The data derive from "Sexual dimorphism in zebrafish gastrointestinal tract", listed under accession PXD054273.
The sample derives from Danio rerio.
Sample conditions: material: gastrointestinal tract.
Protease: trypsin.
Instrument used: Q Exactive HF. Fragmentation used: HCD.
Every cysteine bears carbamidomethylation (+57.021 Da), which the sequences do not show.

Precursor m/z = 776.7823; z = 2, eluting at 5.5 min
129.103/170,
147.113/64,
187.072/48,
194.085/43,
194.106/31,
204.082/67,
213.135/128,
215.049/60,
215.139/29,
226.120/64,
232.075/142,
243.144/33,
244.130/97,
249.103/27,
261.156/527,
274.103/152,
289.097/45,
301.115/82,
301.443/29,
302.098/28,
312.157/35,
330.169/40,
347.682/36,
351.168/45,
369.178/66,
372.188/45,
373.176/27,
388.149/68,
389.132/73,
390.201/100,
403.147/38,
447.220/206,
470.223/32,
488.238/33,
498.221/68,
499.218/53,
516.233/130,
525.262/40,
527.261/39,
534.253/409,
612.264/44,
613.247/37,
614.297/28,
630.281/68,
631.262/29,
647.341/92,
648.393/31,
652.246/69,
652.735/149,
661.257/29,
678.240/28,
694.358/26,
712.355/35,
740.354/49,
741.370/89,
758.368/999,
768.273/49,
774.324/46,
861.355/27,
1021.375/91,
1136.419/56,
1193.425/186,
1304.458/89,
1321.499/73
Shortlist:
- ACQGDCSCSHNEK - fairly high, 90%
- ACQGDCSCSHENK - very low, 10%
The order of two neighbouring residues is in doubt.
Modifications: only the fixed ones | Molecular formula: C56H89N21O25S3 | Mass error: -0.0 ppm | Intensity explained: 28% | Bond coverage: 10 of 12 | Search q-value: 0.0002 | Precursor neutral mass: 1551.550 Da
Explained peaks, assuming the first: 129.103 (y1-H2O), 147.113 (y1), 204.082 (a2), 232.075 (b2), 301.115 (int(QGD)), 372.188 (y3-H2O), 373.176 (y3-NH3), 390.201 (y3), 527.261 (y4), 614.297 (y5), 652.246 (y11-H2O²⁺), 652.735 (y11-NH3²⁺), 661.257 (y11²⁺), 768.273 (p-NH3²⁺), 774.324 (y6), 861.355 (y7), 1021.375 (y8), 1136.419 (y9), 1193.425 (y10), 1304.458 (y11-NH3), 1321.499 (y11)